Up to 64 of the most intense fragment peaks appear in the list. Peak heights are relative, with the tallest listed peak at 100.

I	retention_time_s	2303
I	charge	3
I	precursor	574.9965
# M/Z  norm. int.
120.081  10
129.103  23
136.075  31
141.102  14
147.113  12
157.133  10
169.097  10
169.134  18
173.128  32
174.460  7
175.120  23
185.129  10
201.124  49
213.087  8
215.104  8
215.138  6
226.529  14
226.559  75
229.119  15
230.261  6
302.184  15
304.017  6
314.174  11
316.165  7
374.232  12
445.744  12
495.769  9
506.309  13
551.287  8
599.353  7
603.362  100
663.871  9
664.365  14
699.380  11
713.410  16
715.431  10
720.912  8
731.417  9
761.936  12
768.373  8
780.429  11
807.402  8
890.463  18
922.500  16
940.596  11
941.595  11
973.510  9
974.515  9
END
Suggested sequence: SLPVEEQPKQVIVTR
Confidence: very likely
Modifications: none | Chemical formula: C76H131N21O24 | Cleavages seen: 6 of 14 | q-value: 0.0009 | Order taken from the database: S1-L2, E6-Q7, P8-T14
Labelled peaks: a2 (173.128), y1 (175.120), b2 (201.124), b9-H2O 2+ (495.769), y10 2+ (599.353), y11 2+ (663.871), y12 2+ (713.410), y13 2+ (761.936), y8 (940.596), y8 iso1 (941.595)

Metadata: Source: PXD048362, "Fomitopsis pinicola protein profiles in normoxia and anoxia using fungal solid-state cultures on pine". The biological material was derived from Fomitopsis pinicola. The digesting enzyme was trypsin. Instrument = Orbitrap Exploris 480.